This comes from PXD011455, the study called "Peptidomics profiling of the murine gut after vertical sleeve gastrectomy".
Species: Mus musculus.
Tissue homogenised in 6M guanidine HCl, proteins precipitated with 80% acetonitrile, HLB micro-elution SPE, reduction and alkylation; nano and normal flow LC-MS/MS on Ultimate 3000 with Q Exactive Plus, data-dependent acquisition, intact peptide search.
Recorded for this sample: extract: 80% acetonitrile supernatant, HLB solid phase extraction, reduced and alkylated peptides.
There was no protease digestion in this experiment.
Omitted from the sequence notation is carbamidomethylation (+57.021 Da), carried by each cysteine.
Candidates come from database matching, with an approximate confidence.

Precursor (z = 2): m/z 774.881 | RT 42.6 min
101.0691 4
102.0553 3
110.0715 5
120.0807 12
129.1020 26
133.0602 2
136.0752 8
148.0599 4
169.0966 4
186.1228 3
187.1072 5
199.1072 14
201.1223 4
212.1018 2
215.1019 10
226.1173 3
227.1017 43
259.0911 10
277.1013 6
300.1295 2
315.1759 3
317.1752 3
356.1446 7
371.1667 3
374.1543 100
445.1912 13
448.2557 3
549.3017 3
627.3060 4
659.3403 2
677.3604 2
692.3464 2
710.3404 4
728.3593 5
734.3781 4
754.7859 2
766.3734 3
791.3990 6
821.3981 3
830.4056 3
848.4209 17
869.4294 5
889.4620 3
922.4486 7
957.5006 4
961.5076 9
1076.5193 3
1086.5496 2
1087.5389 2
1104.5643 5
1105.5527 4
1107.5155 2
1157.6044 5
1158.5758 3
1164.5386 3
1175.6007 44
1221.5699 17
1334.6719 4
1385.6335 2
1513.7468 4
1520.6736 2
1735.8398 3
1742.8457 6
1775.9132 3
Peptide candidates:
1. VDIGGGQTKTFAPEE (99%)
Modifications: none
Calculated monoisotopic mass: 1547.7468 Da
Matched intensity: 69%
Bond coverage: 10 of 14
Neutral mass: 1547.747 Da
Residues the ladder does not order: V1-D2, G5-Q7, K9-T10
Fragment matches:
101.07	imm(Q)
102.06	imm(E)
120.08	imm(F)
148.06	y1
169.10	int AP
187.11	a2
199.11	int PE-CO
215.10	b2
227.10	int PE
259.09	y2-H2O
277.10	y2
300.13	int GGGQ
356.14	y3-H2O
374.15	y3
445.19	y4
448.26	int KTFA
627.31	b7
692.35	b14-H2O²⁺
710.34	b8-H2O
728.36	b8
821.40	y7
922.45	y8
957.50	b10
1086.55	b11-H2O
1087.54	b11-NH3
1104.56	b11
1158.58	b12-NH3
1164.54	y11
1175.60	b12
1221.57	y12